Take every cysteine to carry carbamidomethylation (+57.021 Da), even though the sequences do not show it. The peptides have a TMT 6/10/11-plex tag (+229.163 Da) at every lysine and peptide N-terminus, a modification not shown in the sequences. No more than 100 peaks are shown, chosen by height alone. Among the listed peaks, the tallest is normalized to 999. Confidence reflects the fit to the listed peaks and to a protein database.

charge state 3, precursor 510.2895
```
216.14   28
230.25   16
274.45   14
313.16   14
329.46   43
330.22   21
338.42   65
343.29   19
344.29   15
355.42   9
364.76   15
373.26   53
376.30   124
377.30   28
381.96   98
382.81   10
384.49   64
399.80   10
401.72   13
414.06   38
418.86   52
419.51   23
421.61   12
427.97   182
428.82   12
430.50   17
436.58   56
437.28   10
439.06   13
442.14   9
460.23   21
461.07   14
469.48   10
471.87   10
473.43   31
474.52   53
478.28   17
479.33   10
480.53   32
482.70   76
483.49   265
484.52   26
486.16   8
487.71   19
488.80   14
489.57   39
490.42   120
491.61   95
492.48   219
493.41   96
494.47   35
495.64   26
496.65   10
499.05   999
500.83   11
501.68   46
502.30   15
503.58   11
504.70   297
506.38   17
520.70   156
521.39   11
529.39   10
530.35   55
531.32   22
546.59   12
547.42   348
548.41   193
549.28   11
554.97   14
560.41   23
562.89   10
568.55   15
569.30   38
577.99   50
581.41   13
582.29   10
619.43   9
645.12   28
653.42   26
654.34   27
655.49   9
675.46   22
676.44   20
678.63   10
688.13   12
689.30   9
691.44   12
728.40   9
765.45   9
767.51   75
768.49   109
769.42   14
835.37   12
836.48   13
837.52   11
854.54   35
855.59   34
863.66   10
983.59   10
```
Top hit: LYFNSQGNK
Assignment confidence: 99%
Modifications: only the fixed ones | Molecular formula: C64[13C]8H111N15[15N]2O19 | Precursor error: +1.0 ppm | Intensity explained: 33% | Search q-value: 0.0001 | Species: Homo sapiens | Neutral mass: 1527.847 Da | Residues the ladder does not order: L1-F3
Fragment matches: y1 +K = 376.30; y2 +N = 490.42; y3 +G = 547.42; y4 +Q = 675.46; y4 2+ = 338.42; y5 2+ +S = 381.96; b3 +LYF = 653.42; b4 +N = 767.51; b4 2+ = 384.49; b5 +S = 854.54; b5 2+ = 427.97; b7 2+ +QG = 520.70; y2-NH3 = 473.43; y3-NH3 = 530.35; p-H2O 3+ = 504.70; y1 M+1 = 377.30; y3-NH3 M+1 = 531.32

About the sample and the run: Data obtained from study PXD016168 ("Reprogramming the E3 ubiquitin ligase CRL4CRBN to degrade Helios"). The biological material was derived from Homo sapiens. Conditions of this sample: run type: fraction series; strain: Jurkat; material: cells; health: T-cell acute lymphoblastic leukemia cell line; time: 4 hours; tmt channels: vehicle (DMSO) x3, ALV1 1 µM, ALV2 1 µM; fraction: 17. Digestion enzyme: trypsin. Which instrument and fragmentation? Orbitrap Fusion Lumos and CID. Fragment m/z values are accurate only to about 0.5.